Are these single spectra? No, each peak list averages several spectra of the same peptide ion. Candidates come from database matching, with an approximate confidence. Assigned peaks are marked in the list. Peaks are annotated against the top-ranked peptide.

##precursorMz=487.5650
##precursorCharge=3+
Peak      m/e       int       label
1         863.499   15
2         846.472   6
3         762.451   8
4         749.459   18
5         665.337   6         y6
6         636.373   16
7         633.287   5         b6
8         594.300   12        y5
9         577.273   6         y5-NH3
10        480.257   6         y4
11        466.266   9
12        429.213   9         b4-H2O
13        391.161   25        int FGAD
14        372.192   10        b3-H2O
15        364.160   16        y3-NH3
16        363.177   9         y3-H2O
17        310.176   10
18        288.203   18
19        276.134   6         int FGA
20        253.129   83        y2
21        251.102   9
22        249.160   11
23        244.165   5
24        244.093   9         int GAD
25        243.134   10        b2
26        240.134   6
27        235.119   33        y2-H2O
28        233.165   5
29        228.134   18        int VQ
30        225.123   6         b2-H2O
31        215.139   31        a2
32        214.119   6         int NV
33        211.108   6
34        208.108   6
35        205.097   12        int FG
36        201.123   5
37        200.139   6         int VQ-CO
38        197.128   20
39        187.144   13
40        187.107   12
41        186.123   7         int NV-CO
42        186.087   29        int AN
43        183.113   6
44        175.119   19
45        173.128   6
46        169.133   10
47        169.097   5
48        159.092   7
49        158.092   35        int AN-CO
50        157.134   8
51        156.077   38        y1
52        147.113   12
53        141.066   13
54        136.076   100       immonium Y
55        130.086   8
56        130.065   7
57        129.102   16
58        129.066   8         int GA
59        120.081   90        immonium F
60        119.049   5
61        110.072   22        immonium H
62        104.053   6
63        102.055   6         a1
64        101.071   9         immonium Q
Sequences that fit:
#1 ELFGADYANVQPH: 99%
Modifications: none
Theoretical neutral mass: 1459.6732 Da
Cleavages seen: 7 of 12
Protein: Serine hydroxymethyltransferase (glyA, P0A825)
Protein positions: 84-96
Organism: Escherichia coli

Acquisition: Sample from Escherichia coli. Dissociation method: HCD.